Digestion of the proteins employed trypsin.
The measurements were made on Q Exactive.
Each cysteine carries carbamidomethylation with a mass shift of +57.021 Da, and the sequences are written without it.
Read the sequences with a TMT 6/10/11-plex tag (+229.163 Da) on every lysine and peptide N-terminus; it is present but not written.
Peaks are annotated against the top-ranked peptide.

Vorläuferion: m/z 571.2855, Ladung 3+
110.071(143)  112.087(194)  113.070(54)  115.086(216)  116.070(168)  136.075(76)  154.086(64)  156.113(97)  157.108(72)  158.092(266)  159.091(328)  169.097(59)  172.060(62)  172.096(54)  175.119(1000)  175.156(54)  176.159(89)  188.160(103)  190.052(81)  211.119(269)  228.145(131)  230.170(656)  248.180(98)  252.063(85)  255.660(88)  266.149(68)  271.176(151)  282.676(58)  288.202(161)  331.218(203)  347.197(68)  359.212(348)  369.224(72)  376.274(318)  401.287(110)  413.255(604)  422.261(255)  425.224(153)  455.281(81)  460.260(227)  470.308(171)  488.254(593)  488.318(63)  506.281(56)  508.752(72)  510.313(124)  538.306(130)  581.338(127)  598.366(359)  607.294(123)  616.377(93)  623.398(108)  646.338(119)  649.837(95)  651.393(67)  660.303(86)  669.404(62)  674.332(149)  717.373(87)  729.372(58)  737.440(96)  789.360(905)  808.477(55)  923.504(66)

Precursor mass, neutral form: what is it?
Neutral mass: 1710.835 Da; formula: (m/z − 1.00728) × 3.

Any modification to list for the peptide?
Yes, as follows: phosphorylation on S8.

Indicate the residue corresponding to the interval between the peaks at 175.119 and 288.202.
The residue mass of leucine or isoleucine (L/I) is 113.084, which matches the gap of 113.083.

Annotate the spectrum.
175.12 y(1)+ +R, 288.20 y(2)+ +I, 401.29 y(3)+ +I, 359.21 b(1)+ +E, 488.25 b(2)+ +E, 674.33 b(3)+ +W, 789.36 b(4)+ +D, 508.75 b(6)++ +AR, 157.11 y(1)-H2O+, 158.09 y(1)-NH3+, 271.18 y(2)-NH3+, 470.31 y(4)-H3PO4+, 598.37 y(5)-H3PO4+, 413.26 y(7)-H3PO4++, 607.29 b(8)-H3PO4++, 331.22 a(1)+, 460.26 a(2)+, 646.34 a(3)+, 228.15 internal AR, 112.09 R-NH3 immonium, 159.09 W immonium, 230.17 cleaved tag

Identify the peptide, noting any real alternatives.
{"EEWDARQS[Phospho]IIR": "99%"}

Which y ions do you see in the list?
y1, y2 and y3.

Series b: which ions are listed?
b1, b2, b3, b4 and b6.

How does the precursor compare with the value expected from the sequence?
Theoretical m/z = 571.2837, thus error = +3.1 ppm.